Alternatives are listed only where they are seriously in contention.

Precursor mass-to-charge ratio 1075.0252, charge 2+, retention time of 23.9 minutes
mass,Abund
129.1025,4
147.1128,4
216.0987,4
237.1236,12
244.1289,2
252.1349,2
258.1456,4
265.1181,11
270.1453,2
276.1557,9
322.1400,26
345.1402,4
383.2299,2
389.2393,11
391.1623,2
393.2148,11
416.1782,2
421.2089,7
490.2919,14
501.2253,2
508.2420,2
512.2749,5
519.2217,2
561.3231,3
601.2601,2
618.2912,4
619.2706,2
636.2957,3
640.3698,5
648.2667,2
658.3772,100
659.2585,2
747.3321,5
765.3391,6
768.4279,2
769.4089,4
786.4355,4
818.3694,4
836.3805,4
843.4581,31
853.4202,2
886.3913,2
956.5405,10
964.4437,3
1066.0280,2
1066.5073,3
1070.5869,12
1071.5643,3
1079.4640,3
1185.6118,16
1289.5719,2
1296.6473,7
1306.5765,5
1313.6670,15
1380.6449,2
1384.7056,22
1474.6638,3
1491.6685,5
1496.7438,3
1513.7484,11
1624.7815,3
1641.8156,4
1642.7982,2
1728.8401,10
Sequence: TYGVSQEAQDNLGQPATIEK, probability 0.99
Molecular formula: C91H145N25O35; Calculated mass: 2148.0335 Da; Mass error: +1.1 ppm; Matched intensity: 93%; Bond coverage: 18 of 19; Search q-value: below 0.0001; From protein: TonB-dependent receptor (Celly_1047, F0RES1); Taxon: Cellulophaga lytica; Observed mass: 2148.036 Da
Fragment assignments:
129.1025 y1-H2O
147.1128 y1
216.0987 SQ internal
237.1236 a2
244.1289 GVS internal
252.1349 PAT-H2O internal
258.1456 y2-H2O
265.1181 b2
270.1453 PAT internal
276.1557 y2
322.1400 b3
345.1402 SQE internal
383.2299 PATI internal
389.2393 y3
393.2148 a4
416.1782 SQEA internal
421.2089 b4
490.2919 y4
508.2420 b5
512.2749 PATIE internal
561.3231 y5
618.2912 b6-H2O
619.2706 b6-NH3
636.2957 b6
640.3698 y6-H2O
658.3772 y6
747.3321 b7-H2O
765.3391 b7
768.4279 y7-H2O
769.4089 y7-NH3
786.4355 y7
818.3694 b8-H2O
836.3805 b8
843.4581 y8
956.5405 y9
964.4437 b9
1066.0280 precursor-H2O(2+)
1066.5073 precursor-NH3(2+)
1070.5869 y10
1079.4640 b10
1185.6118 y11
1289.5719 b12-NH3
1296.6473 y12-NH3
1313.6670 y12
1384.7056 y13
1491.6685 b14
1513.7484 y14
1624.7815 y15-NH3
1641.8156 y15
1728.8401 y16

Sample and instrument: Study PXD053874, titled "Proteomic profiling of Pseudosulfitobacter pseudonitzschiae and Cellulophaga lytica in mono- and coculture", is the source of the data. The study's record names Cellulophaga lytica and Pseudosulfitobacter pseudonitzschiae. Sample conditions: material: cells from agar colonies; medium: RMAR agar (1.2% agar). The peptides come from proteins digested with trypsin. MS instrument: Orbitrap Exploris 480 | fragmentation: HCD.